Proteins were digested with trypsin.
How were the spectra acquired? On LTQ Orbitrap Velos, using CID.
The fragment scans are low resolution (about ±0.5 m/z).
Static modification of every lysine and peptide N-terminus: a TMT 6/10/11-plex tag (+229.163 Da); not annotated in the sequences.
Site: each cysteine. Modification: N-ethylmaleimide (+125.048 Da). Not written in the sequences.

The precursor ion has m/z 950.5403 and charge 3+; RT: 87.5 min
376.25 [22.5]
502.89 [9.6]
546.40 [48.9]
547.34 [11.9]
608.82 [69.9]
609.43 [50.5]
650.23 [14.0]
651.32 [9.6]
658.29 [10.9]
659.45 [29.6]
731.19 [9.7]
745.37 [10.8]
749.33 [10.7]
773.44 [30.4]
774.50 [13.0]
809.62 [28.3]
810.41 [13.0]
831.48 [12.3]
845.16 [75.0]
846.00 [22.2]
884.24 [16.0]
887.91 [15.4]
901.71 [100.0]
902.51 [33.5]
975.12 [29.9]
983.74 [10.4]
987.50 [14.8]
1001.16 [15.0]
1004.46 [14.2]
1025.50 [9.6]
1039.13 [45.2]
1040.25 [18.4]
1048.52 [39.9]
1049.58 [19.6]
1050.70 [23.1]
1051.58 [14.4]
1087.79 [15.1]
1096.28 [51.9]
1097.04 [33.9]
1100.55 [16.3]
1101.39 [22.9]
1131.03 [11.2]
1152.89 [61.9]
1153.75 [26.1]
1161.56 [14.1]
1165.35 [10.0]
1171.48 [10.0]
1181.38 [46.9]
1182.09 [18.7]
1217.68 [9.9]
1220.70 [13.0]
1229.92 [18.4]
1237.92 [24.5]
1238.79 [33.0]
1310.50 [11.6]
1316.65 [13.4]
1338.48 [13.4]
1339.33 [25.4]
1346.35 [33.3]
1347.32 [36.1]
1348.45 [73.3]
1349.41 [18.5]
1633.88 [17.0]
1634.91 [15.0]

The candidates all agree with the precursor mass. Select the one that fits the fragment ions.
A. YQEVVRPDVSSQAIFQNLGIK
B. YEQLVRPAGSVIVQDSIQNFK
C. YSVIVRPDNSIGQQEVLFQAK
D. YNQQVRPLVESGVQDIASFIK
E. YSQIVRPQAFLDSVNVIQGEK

YQEVVRPDVSSQAIFQNLGIK, labeled A. Matched fragment ions of the b and y series: 28 for A, 4 for B, 4 for C, 3 for D and 5 for E.

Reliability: secure
Identified fragments: y1 (376.25), b6++ (502.89), y3 (546.40), y3 13C (547.34), b8++ (608.82), b3 (650.23), b9++ (658.29), y4 (659.45), b11++ (745.37), b4 (749.33), y5 (773.44), y5 13C (774.50), b12++ (809.62), b5-NH3 (831.48), b13++ (845.16), b14++ or y6 (901.71), b15++ (975.12), b6-NH3 (987.50), b6 (1004.46), b16++ (1039.13), y7 (1048.52), y7 13C (1049.58), b17++ (1096.28), y18++ (1100.55), b18++ (1152.89), y8 (1161.56), y19++ (1165.35), b19++ (1181.38), b20++ (1237.92), y13 (1633.88), y13 13C (1634.91)